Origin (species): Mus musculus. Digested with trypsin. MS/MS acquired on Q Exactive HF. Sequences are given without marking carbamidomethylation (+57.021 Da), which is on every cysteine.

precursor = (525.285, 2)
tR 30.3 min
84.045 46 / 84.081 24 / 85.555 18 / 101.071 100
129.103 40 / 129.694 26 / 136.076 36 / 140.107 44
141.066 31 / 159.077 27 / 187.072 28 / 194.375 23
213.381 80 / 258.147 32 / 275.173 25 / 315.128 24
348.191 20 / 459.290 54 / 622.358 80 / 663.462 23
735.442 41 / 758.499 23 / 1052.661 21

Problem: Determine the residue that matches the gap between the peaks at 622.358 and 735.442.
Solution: The gap is 113.084, which matches leucine or isoleucine (L/I), residue mass 113.084.

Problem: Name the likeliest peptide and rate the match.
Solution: ADQLYK(+56.03)QK, probability 0.90

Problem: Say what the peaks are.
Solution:
| m/z | ion |
|---|---|
| 84.045 | immonium Q-NH3 |
| 84.081 | immonium K-NH3 |
| 101.071 | immonium Q |
| 129.103 | y1-H2O |
| 136.076 | immonium Y |
| 159.077 | a2 |
| 187.072 | b2 |
| 258.147 | y2-NH3 |
| 275.173 | y2 |
| 315.128 | b3 |
| 348.191 | internal-YK(+56.03) |
| 459.290 | y3 |
| 622.358 | y4 |
| 735.442 | y5 |

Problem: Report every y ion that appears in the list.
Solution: y2, y3, y4 and y5.

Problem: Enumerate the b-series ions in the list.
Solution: b2 and b3.